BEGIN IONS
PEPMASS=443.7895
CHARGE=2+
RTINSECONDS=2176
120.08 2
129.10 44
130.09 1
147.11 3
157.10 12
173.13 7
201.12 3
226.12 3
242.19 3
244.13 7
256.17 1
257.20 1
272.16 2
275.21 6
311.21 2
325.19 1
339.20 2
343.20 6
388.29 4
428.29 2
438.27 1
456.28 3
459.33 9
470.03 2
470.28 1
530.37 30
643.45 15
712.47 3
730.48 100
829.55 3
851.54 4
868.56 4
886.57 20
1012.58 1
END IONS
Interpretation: GVSLAALKK, near certain
Elemental formula: C40H75N11O11
Error: -0.3 ppm
Explained intensity: 92%
Backbone bonds with an ion: 8 of 8
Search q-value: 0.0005
Precursor neutral mass: 885.564 Da
Residues whose order the peaks leave open: none
Assignments:
147.11	y1
275.21	y2
388.29	y3
459.33	y4
530.37	y5
643.45	y6
730.48	y7
829.55	y8
157.10	b2
244.13	b3
130.09	y1-NH3
257.20	y2-H2O
712.47	y7-H2O
226.12	b3-H2O
339.20	b4-H2O
129.10	a2
886.57	precursor
173.13	internal SL-CO
201.12	internal SL
242.19	internal LK
256.17	internal LAA
272.16	internal SLA
343.20	internal SLAA

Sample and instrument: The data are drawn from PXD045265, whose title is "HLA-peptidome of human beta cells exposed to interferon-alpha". Species sampled: Homo sapiens. Sample conditions: strain: ECN90 beta-cell line; material: pancreatic beta cells; treatment: interferon-alpha; fraction: odd HPLC fractions pool. No protease was added before measurement. Measured on Q Exactive HF.